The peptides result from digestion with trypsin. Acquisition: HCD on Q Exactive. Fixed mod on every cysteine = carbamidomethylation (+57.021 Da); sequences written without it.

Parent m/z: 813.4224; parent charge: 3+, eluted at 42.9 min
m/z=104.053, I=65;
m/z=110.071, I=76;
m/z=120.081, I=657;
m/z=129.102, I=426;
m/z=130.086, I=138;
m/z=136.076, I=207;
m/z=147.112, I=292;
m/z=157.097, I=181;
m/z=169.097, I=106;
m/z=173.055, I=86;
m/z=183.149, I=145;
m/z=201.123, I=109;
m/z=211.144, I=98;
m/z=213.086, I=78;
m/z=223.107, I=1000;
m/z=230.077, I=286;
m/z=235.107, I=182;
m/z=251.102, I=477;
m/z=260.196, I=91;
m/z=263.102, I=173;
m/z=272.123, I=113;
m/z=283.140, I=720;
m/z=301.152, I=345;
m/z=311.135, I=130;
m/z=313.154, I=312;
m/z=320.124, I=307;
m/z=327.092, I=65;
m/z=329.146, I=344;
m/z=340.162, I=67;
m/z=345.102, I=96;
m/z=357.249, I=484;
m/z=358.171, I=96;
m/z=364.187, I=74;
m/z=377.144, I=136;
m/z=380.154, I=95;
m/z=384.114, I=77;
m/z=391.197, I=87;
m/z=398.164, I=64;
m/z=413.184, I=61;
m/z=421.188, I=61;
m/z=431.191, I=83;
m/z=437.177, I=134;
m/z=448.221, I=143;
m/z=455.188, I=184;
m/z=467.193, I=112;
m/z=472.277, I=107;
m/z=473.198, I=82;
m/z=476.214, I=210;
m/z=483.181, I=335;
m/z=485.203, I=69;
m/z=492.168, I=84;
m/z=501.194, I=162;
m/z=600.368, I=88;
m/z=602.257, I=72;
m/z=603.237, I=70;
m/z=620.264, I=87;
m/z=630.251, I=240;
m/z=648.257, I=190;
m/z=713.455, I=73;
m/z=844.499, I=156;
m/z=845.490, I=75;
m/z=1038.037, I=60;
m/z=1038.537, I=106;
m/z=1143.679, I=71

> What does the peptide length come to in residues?
Its length is 21 residues.

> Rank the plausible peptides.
{"SYISTTYHNDISLVMLKDPIK": 0.99}

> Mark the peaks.
| m/z | ion |
|---|---|
| 147.112 | y_1 |
| 260.196 | y_2 |
| 357.249 | y_3 |
| 472.277 | y_4 |
| 600.368 | y_5 |
| 713.455 | y_6 |
| 844.499 | y_7 |
| 1143.679 | y_10 |
| 1038.037 | y_18^2 |
| 251.102 | b_2 |
| 364.187 | b_3 |
| 129.102 | y_1-H2O |
| 130.086 | y_1-NH3 |
| 223.107 | a_2 |
| 104.053 | Imm-M |
| 110.071 | Imm-H |
| 136.076 | Imm-Y |
| 1038.537 | y_18^2 13C |

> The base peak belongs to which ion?
mz=223.107; ion=a_2; description=the first 2 residues (SY), charge 1+, minus CO

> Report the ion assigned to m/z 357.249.
The annotation at m/z 357.249 is y_3, which stands for the last 3 residues (PIK), charge 1+.

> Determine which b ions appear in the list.
b2 and b3.

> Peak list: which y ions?
y1, y2, y3, y4, y5, y6, y7, y10 and y18.